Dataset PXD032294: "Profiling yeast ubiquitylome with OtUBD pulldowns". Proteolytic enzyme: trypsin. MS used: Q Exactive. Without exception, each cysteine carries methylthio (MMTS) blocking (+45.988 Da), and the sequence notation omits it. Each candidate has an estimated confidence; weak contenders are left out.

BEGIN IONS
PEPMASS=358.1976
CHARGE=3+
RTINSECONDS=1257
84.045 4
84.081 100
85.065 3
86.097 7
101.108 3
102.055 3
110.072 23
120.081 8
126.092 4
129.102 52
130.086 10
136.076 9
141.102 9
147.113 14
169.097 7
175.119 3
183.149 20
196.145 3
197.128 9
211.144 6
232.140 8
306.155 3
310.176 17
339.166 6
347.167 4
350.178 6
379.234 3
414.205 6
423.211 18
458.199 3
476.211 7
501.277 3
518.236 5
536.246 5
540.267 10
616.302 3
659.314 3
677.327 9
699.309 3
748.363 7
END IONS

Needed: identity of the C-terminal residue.
K = lysine.

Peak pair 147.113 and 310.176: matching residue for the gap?
The distance between the peaks is 163.063, which fits the residue mass of tyrosine (Y), 163.063.

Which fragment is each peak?
147.113 [y1+] | 310.176 [y2+] | 540.267 [y4+] | 677.327 [y5+] | 339.166 [y5++] | 748.363 [y6+] | 423.211 [y7++] | 129.102 [y1-H2O+] | 130.086 [y1-NH3+] | 659.314 [y5-H2O+] | 414.205 [y7-H2O++] | 211.144 [b2-NH3+] | 379.234 [b4-NH3+] | 101.108 [a1+] | 306.155 [internal PAH] | 536.246 [internal PAHTE] | 699.309 [internal PAHTEY] | 84.045 [E-H2O immonium] | 84.081 [K-NH3 immonium] | 102.055 [E immonium] | 110.072 [H immonium] | 136.076 [Y immonium]

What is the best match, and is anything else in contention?
- KVPAHTEYK: 99%

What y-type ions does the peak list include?
y1, y2, y4, y5, y6 and y7.

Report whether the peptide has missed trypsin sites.
1 altogether: after K1.